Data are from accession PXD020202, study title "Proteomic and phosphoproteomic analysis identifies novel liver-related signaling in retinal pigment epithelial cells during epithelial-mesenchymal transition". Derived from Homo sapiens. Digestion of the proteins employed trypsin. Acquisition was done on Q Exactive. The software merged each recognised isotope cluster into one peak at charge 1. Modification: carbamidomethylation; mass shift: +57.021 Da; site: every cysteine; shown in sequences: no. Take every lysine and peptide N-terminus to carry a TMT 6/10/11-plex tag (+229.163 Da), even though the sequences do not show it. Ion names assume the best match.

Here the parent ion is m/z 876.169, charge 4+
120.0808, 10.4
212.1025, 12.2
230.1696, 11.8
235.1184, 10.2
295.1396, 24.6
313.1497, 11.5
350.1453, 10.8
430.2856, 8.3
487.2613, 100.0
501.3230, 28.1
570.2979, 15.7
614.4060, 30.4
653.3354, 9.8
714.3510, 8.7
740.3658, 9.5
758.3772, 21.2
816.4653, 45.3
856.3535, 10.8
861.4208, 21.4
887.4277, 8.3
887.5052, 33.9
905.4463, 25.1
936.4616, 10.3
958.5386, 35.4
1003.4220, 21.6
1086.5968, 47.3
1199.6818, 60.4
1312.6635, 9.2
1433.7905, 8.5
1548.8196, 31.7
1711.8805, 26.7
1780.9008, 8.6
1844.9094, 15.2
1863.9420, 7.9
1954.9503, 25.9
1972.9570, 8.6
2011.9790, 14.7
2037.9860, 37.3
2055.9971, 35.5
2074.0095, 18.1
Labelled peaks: [(487.2613, "y5"), (856.3535, "y8 +STT[Phospho]"), (1003.4220, "y9 +F"), (430.2856, "b2 +TV"), (501.3230, "b3 +A"), (614.4060, "b4 +I"), (816.4653, "b6 +SD"), (887.5052, "b7 +A"), (958.5386, "b8 +A"), (1086.5968, "b9 +Q"), (1199.6818, "b10 +L"), (1433.7905, "b12 +PH"), (1548.8196, "b13 +D"), (1711.8805, "b14 +Y"), (936.4616, "b15++ +C"), (1972.9570, "b16 +T"), (2074.0095, "b17 +T"), (570.2979, "y6-H3PO4"), (758.3772, "y8-H3PO4"), (905.4463, "y9-H3PO4"), (1954.9503, "b16-H2O"), (2055.9971, "b17-H2O"), (212.1025, "internal PGG"), (235.1184, "internal PH"), (313.1497, "internal TPGG"), (350.1453, "internal PHD"), (120.0808, "F immonium"), (230.1696, "intact tag")]
Best hit: TVAISDAAQLPHDYCTTPGGTLFSTT[Phospho]PGGTR
Confidence: strong
Modifications: phosphorylation on T26 | Monoisotopic mass: 3500.6486 Da | Cleavages seen: 17 of 30 | Protein: Eukaryotic translation initiation factor 4E-binding protein 2 (EIF4EBP2, Q13542) | Protein positions: 21-51 | Protein's organism: Homo sapiens | Stretches of unproven order: T1-V2, S5-D6, P11-H12, P18-L22, S24-T26, P27-R31